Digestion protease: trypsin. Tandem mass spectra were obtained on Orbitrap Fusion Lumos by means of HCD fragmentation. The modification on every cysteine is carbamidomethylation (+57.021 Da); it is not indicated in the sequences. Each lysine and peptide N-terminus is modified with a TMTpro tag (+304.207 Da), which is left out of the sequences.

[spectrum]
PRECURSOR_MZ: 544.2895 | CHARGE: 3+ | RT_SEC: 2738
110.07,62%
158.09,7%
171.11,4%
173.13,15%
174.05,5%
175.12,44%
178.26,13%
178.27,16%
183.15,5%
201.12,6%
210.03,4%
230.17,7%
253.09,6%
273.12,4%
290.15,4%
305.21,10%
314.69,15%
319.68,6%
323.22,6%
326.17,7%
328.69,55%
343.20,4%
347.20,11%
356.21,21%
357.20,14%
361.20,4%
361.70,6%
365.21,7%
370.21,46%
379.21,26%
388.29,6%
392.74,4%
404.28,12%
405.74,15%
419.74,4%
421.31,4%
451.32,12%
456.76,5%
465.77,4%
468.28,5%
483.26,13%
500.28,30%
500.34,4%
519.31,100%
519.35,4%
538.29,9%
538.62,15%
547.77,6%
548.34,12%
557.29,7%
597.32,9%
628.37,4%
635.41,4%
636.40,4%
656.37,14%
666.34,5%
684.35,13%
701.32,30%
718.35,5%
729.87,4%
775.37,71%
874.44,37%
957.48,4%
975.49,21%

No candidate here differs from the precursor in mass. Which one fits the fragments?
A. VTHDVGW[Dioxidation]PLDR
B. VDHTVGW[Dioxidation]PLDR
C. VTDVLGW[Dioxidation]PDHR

B

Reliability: fairly high, 90%
Matched peaks: 519.31 b2 | 775.37 y6 | 110.07 Imm-H | 328.69 b3^2+ | 370.21 b4-H2O^2+ | 175.12 y1 | 874.44 y7 | 701.32 y5-NH3 | 500.28 y4 | 379.21 b4^2+ | 975.49 y8 | 538.62 parent-NH3^3+ | 173.13 TV-CO internal | 656.37 b3 | 483.26 y4-NH3 | 404.28 b1 | 305.21 cleaved tag | 538.29 parent-H2O^3+ | 557.29 b7-H2O^2+ | 326.17 PLD internal | 158.09 y1-NH3 | 547.77 y9-H2O^2+ | 253.09 DH internal | 201.12 TV internal | 319.68 b3-H2O^2+ | 718.35 y5 | 628.37 a3 | 273.12 y2-NH3 | 419.74 b5-H2O^2+ | 290.15 y2 | 957.48 y8-H2O